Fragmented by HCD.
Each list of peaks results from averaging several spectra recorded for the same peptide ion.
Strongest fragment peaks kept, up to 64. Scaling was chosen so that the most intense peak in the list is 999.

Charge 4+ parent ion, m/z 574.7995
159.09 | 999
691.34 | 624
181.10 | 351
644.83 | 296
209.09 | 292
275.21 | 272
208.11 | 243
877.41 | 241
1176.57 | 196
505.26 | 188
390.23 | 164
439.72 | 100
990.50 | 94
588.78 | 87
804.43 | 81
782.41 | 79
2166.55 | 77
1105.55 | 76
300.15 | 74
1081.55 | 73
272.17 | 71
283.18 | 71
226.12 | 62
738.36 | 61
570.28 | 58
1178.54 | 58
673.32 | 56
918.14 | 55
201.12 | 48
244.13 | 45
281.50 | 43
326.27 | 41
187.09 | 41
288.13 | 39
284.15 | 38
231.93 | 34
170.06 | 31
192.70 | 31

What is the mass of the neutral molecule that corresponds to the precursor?
The neutral mass is 2295.169 Da, from (m/z − 1.00728) × 4.

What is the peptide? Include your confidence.
QPPGKALEWLADIWWDDKK - 0.99

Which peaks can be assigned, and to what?
- 159.09: Imm-W
- 691.34: y5
- 644.83: b12-H2O^2
- 209.09: b2-NH3
- 275.21: y2
- 208.11: b2-H2O
- 877.41: y6
- 1176.57: y9
- 505.26: y4
- 390.23: y3
- 990.50: y7
- 588.78: y9^2
- 804.43: b8-NH3
- 1105.55: y8
- 300.15: LAD internal
- 283.18: PGK internal
- 226.12: b2
- 738.36: y11^2
- 570.28: p-H2O^4
- 673.32: y5-H2O
- 244.13: y4-H2O^2

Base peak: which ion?
The peak at m/z 159.09 is assigned to Imm-W, which represents the immonium ion of tryptophan.

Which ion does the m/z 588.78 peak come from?
Ion y9^2 is the peak at m/z 588.78: the last 9 residues (ADIWWDDKK), charge 2+.